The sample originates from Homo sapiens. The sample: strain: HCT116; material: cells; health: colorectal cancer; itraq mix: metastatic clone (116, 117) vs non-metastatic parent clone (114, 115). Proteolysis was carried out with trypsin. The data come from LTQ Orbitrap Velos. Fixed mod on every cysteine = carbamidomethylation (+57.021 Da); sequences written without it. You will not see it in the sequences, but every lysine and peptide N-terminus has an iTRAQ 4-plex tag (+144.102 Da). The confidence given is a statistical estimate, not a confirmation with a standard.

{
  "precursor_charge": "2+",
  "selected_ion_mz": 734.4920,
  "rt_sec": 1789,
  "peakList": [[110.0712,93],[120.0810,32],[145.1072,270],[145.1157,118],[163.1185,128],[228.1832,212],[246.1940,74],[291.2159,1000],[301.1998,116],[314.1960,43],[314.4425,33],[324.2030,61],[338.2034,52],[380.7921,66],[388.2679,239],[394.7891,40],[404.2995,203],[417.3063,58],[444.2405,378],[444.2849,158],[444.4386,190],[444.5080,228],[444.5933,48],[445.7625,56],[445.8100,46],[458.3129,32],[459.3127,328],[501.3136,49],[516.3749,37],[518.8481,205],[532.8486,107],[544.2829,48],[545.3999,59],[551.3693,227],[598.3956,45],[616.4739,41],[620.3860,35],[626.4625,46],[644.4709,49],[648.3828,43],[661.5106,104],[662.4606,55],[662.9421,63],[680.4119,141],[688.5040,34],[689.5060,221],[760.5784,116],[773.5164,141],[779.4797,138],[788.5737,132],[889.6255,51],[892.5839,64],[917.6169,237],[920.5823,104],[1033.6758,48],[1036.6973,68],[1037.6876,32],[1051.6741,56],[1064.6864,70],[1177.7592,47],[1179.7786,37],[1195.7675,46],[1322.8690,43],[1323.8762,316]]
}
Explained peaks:
291.22: y1
404.30: y2
551.37: y3
680.41: y4
779.48: y5
1051.67: y6
417.31: b1
689.51: b2
788.57: b3
917.62: b4
459.31: b4²⁺
1064.69: b5
532.85: b5²⁺
1033.68: y6-H2O
661.51: a2
760.58: a3
889.63: a4
1036.70: a5
501.31: int. KVE
648.38: int. KVEF
120.08: F immonium
Proposed peptides:
#1 KKVEFLK | 99%
Mods: only the fixed ones | Elemental formula: C59[13C]12H122N14[15N]4O14 | Calculated monoisotopic mass: 1466.9672 Da | Error: +1.5 ppm | Explained intensity: 45% | Cleavages seen: 6 of 6 | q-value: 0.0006 | Source protein: FACT complex subunit SPT16 (SUPT16H, Q9Y5B9) | Position in protein: 80-86 | Protein's organism: Homo sapiens | Measured neutral mass: 1466.969 Da